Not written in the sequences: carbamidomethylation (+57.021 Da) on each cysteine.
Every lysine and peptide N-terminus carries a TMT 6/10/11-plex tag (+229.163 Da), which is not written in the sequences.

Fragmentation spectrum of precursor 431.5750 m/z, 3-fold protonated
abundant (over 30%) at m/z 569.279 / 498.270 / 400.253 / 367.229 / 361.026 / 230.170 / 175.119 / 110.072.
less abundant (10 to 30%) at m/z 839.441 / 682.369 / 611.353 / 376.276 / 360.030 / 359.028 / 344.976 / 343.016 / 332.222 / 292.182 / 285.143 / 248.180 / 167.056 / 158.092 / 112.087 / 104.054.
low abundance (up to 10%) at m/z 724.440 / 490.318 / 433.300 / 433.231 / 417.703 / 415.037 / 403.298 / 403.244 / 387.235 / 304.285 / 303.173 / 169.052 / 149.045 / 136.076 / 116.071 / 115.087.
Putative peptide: HMIIHQER (confidence 0.98)
Calculated mass: 1291.7022 Da
Precursor mass error: +0.7 ppm
Matched intensity: 46%
Backbone bonds with an ion: 5 of 7
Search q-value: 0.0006
Identified fragments:
| m/z | ion |
|---|---|
| 175.119 | y_1 |
| 569.279 | y_4 |
| 285.143 | y_4^2 |
| 682.369 | y_5 |
| 367.229 | b_1 |
| 498.270 | b_2 |
| 611.353 | b_3 |
| 724.440 | b_4 |
| 158.092 | y_1-17 |
| 104.054 | imm(M) |
| 110.072 | imm(H) |
| 112.087 | imm(R-17) |
| 230.170 | intact tag |

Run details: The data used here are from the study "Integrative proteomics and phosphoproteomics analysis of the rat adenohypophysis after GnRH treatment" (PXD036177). The sample was prepared from Rattus norvegicus. Sample details: material: adenohypophysis; multiplexed conditions: negative control and GnRH (gonadorelin) treated. The peptides result from digestion with trypsin. The peptide ions were fragmented by HCD; the mass spectrometer was Q Exactive HF.